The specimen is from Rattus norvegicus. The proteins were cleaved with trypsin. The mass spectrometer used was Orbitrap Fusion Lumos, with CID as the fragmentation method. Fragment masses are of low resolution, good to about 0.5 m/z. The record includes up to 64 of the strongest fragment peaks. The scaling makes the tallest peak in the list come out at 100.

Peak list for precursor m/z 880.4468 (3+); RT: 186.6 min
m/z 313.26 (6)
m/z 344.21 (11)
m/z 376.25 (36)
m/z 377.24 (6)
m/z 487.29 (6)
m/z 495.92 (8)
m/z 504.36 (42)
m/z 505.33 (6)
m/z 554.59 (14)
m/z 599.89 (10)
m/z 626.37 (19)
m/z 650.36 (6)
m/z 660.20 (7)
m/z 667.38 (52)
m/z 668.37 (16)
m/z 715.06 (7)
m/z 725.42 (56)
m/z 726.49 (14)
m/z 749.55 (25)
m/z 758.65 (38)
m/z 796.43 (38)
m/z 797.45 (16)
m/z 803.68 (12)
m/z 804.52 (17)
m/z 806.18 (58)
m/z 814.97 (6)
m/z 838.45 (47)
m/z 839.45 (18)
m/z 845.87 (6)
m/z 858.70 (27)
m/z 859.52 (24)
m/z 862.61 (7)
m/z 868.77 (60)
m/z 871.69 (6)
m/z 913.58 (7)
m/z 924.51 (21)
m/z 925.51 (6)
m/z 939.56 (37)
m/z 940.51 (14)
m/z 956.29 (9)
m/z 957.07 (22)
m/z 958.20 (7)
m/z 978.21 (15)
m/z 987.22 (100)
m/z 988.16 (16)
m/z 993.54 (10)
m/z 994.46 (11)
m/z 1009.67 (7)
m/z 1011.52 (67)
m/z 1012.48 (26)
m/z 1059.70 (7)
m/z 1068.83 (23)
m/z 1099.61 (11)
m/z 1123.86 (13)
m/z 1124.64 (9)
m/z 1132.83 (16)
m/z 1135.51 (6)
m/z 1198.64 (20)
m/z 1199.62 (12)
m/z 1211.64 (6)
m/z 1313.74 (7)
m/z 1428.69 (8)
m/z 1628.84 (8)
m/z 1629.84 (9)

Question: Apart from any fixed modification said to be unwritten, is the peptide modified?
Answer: Yes, the peptide bears a TMT 6/10/11-plex tag on the N-terminus, carbamidomethylation on C8 and a TMT 6/10/11-plex tag on K19.

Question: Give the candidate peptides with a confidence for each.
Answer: (tmt)-NPNAVLTC(cam)VDDSLSQEYQK(tmt), probability 0.99

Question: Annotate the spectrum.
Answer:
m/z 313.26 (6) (?)
m/z 344.21 (11) (b1)
m/z 376.25 (36) (y1)
m/z 377.24 (6) (y1 M+1)
m/z 487.29 (6) (y2-NH3)
m/z 495.92 (8) (?)
m/z 504.36 (42) (y2)
m/z 505.33 (6) (y2 M+1)
m/z 554.59 (14) (?)
m/z 599.89 (10) (b9++)
m/z 626.37 (19) (b4)
m/z 650.36 (6) (y3-NH3)
m/z 660.20 (7) (?)
m/z 667.38 (52) (y3)
m/z 668.37 (16) (y3 M+1)
m/z 715.06 (7) (b11++)
m/z 725.42 (56) (b5)
m/z 726.49 (14) (b5 M+1)
m/z 749.55 (25) (b12-H2O++)
m/z 758.65 (38) (b12++)
m/z 796.43 (38) (y4)
m/z 797.45 (16) (y4 M+1)
m/z 803.68 (12) (?)
m/z 804.52 (17) (?)
m/z 806.18 (58) (b13-H2O++)
m/z 814.97 (6) (b13++)
m/z 838.45 (47) (b6)
m/z 839.45 (18) (b6 M+1)
m/z 845.87 (6) (?)
m/z 858.70 (27) (b14++)
m/z 859.52 (24) (?)
m/z 862.61 (7) (?)
m/z 868.77 (60) (?)
m/z 871.69 (6) (?)
m/z 913.58 (7) (b15-H2O++)
m/z 924.51 (21) (y5)
m/z 925.51 (6) (y5 M+1)
m/z 939.56 (37) (b7)
m/z 940.51 (14) (b7 M+1)
m/z 956.29 (9) (?)
m/z 957.07 (22) (?)
m/z 958.20 (7) (?)
m/z 978.21 (15) (b16-H2O++)
m/z 987.22 (100) (b16++)
m/z 988.16 (16) (?)
m/z 993.54 (10) (y6-H2O)
m/z 994.46 (11) (y6-NH3)
m/z 1009.67 (7) (?)
m/z 1011.52 (67) (y6)
m/z 1012.48 (26) (y6 M+1)
m/z 1059.70 (7) (b17-H2O++)
m/z 1068.83 (23) (b17++)
m/z 1099.61 (11) (b8)
m/z 1123.86 (13) (?)
m/z 1124.64 (9) (y7)
m/z 1132.83 (16) (b18++)
m/z 1135.51 (6) (?)
m/z 1198.64 (20) (b9)
m/z 1199.62 (12) (b9 M+1)
m/z 1211.64 (6) (y8)
m/z 1313.74 (7) (b10)
m/z 1428.69 (8) (b11)
m/z 1628.84 (8) (b13)
m/z 1629.84 (9) (b13 M+1)

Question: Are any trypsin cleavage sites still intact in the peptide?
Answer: There are none.

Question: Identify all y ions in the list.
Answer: y1, y2, y3, y4, y5, y6, y7 and y8.

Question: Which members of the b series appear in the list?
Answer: b1, b4, b5, b6, b7, b8, b9, b10, b11, b12, b13, b14, b16, b17 and b18.

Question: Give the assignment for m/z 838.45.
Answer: The annotation at m/z 838.45 is b6, which stands for the first 6 residues (NPNAVL), charge 1+.